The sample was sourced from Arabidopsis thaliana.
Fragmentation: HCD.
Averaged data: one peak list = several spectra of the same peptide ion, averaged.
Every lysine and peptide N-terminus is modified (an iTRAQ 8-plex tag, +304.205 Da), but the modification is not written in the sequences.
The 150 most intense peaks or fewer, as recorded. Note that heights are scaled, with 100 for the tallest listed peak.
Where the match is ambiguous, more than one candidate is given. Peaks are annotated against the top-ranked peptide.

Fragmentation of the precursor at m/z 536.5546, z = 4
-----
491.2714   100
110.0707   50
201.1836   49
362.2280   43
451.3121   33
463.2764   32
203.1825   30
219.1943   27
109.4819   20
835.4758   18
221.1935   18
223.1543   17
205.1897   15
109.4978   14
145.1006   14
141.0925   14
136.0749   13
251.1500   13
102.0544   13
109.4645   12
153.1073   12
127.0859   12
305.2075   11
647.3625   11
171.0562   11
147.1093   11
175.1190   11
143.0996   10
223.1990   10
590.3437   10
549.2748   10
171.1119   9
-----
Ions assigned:
b2 491.2714
immonium H 110.0707
b1 362.2280
y1 451.3121
a2 463.2764
y5 835.4758
internal HI-CO 223.1543
internal HI 251.1500
immonium E 102.0544
cleaved tag 305.2075
b4 647.3625
b3 590.3437
internal PNTVH 549.2748
Top hit: GEVGPNTVHIPTGEK (prob. 90%)
PTMs: only the fixed ones
Cleavages seen: 6 of 14
Protein: Aconitate hydratase 2, mitochondrial (ACO2, Q94A28)